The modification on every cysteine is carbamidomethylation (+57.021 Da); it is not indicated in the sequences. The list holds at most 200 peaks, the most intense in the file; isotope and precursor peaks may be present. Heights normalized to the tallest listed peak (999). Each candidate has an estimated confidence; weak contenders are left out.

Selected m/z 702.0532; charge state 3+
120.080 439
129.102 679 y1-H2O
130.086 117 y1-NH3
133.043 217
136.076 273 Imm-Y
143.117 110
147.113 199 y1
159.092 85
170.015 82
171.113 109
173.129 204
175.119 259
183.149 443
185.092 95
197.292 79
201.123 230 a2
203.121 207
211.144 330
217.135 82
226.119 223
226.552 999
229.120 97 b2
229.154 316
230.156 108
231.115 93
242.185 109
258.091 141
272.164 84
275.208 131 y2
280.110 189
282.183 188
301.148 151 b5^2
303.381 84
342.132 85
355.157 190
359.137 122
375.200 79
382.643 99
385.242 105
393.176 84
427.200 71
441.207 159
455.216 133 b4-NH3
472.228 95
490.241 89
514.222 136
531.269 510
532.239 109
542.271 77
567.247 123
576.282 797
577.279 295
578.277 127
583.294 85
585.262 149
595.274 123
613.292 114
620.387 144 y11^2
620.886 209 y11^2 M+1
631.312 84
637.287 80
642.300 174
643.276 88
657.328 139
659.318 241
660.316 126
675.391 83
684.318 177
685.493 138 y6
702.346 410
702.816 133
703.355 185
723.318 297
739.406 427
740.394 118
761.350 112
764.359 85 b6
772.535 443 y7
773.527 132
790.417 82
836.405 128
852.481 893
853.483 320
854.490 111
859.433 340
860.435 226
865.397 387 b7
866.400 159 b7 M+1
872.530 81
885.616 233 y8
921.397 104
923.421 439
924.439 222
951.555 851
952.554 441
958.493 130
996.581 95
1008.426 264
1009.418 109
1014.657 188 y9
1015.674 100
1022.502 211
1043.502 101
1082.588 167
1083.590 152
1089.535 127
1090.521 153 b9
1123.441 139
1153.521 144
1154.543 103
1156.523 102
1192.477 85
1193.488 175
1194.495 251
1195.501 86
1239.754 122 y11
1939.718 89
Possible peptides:
#1 IDDKEYTPQEISALILKK (prob. 99%)
Modifications: none | Calculated mass: 2103.1463 Da | Mass error: -4.1 ppm | Explained intensity: 18% | Bond coverage: 10 of 17 | From protein: Chaperone protein DnaK (dnaK, A0ABX5QS20) | Residues: 85-102 | Precursor neutral mass: 2103.138 Da | Order not shown by the fragments: I1-D2, D3-E5, P8-Q9, A13-L16
Probably co-isolated: IGVKPEDIVMVSIM[Oxidation]PCTAK/3 at m/z 702.03, with 171.11 b2, 576.28 y5, 723.32 y6, 836.41 y7, 852.48 b8, 951.56 b9, 1022.50 y9, 1082.59 b10

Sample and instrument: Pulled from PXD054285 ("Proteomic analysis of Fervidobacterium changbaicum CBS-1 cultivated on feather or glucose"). The sample derives from Fervidobacterium changbaicum. Sample conditions: strain: CBS-1; genome: CP026721. Protease used: trypsin. The data come from Orbitrap Exploris 480.